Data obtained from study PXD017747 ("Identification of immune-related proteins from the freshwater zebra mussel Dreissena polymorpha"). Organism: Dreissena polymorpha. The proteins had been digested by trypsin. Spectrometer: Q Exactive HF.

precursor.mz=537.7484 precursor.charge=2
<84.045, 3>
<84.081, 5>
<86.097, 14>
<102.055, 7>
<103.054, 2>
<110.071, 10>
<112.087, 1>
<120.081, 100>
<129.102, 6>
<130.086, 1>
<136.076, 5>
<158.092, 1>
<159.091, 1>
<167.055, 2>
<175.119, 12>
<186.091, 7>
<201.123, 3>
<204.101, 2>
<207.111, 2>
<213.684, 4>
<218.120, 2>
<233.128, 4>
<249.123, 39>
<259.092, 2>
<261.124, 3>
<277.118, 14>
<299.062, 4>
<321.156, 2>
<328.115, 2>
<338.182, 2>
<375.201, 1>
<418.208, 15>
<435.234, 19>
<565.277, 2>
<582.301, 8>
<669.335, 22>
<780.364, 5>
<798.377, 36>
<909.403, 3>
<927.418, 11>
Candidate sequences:
1. FEESFPYR (0.99)
Elemental formula: C51H67N11O15
Calculated mass: 1073.4818 Da
Precursor error: +0.4 ppm
Bonds covered: 7 of 7
Taxon: Dreissena polymorpha
Precursor neutral mass: 1073.482 Da
Peaks accounted for: immonium F 120.08; a2 249.12; y6 798.38; y5 669.34; y3 435.23; y3-NH3 418.21; b2 277.12; y1 175.12; y7 927.42; y4 582.30; immonium E 102.06; y6-H2O 780.36; immonium Y 136.08; internal PY-CO 233.13; y7-H2O 909.40; internal PY 261.12; immonium E-H2O 84.05; y2 338.18; y2-NH3 321.16; y4-NH3 565.28; internal EE 259.09; immonium R-NH3 112.09; y1-NH3 158.09